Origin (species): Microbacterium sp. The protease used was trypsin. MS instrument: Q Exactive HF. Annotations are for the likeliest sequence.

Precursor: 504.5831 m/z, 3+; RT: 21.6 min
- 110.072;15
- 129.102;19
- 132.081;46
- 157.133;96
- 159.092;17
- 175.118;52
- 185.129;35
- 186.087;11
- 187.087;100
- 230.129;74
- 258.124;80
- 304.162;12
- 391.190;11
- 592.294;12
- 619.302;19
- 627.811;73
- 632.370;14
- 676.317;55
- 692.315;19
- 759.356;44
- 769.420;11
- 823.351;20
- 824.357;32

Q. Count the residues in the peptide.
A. Residue count: 13.

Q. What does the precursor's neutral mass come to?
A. Neutral mass: 1510.727 Da; formula: (m/z − 1.00728) × 3.

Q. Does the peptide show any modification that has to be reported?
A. No reportable modification.

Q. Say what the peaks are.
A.
- 175.118: y1 +R
- 304.162: y2 +E
- 391.190: y3 +S
- 632.370: y5 +KL
- 769.420: y6 +H
- 592.294: y10 2+
- 627.811: y11 2+ +A
- 258.124: b2 +AW
- 619.302: y11-NH3 2+
- 230.129: a2
- 186.087: int(AN)
- 110.072: immonium H
- 159.092: immonium W

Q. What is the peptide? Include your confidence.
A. AWANENGHKLSER
Estimated confidence: 99%

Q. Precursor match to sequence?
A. From the calculated m/z, 504.5832, an error of -0.1 ppm follows.

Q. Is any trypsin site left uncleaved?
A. Yes, 1: after K9.

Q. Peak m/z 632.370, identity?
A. That's y5 at m/z 632.370, in other words the last 5 residues (KLSER), charge 1+.